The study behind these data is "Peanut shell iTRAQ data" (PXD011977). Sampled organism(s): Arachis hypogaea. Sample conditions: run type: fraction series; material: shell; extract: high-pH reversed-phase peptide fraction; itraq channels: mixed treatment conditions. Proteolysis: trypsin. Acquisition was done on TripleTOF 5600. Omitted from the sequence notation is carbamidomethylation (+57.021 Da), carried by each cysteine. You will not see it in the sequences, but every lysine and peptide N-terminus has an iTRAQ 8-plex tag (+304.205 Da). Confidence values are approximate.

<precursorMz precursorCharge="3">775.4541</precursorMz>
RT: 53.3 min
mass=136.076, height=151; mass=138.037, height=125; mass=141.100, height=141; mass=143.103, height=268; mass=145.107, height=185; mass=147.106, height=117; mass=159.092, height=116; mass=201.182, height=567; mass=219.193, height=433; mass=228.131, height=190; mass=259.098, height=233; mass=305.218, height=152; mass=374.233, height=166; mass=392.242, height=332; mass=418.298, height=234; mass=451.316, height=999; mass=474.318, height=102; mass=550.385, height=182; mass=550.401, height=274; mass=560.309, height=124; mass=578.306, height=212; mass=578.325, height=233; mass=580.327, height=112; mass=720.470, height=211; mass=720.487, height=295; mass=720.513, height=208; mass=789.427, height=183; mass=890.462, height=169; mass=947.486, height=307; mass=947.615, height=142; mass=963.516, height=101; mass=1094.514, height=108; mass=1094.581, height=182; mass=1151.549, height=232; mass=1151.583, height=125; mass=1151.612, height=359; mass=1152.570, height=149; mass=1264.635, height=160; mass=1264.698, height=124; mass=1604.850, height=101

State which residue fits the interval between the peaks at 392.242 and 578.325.
Gap: 186.083 | Match: tryptophan (W) | Residue mass: 186.079

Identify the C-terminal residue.
That is lysine (K).

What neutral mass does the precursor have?
In daltons, 2323.340, from (m/z − 1.00728) × 3.

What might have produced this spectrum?
SWPNTGFGILNLGLVK (99%)

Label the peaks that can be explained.
m/z 451.316: y1
m/z 550.385: y2
m/z 720.487: y4
m/z 947.615: y6
m/z 474.318: y6^2+
m/z 392.242: b1
m/z 578.325: b2
m/z 789.427: b4
m/z 890.462: b5
m/z 947.486: b6
m/z 1151.583: b8
m/z 1604.850: b12
m/z 560.309: b2-H2O
m/z 159.092: imm. W

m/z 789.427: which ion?
The annotation at m/z 789.427 is b4, which stands for the first 4 residues (SWPN), charge 1+.